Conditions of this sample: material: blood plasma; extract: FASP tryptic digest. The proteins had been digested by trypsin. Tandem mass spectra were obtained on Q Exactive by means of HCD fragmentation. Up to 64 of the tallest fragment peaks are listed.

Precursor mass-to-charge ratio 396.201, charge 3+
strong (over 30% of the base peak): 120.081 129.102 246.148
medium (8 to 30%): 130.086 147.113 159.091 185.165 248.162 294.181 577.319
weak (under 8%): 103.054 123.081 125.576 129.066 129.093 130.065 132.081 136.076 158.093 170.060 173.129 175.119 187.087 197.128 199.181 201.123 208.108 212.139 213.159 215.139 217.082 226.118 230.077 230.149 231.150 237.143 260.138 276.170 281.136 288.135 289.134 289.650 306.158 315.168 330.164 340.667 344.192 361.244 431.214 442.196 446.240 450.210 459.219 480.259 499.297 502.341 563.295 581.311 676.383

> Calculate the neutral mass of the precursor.
1185.581 Da [(m/z − 1.00728) × 3].

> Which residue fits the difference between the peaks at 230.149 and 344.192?
The gap amounts to 114.043; the matching residue is asparagine (N) at residue mass 114.043.

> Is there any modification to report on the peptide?
The answer is no.

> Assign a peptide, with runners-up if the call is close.
TKNDFTWFK (very strong, 99%)

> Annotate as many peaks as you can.
120.081 is F immonium, 129.102 is y1-H2O, 147.113 is y1, 294.181 is y2, 130.086 is y1-NH3, 159.091 is W immonium, 230.149 is b2, 480.259 is y3, 459.219 is b4, 581.311 is y4, 563.295 is y4-H2O, 276.170 is y2-H2O, 231.150 is b2 isotope, 212.139 is b2-H2O, 344.192 is b3, 442.196 is b4-NH3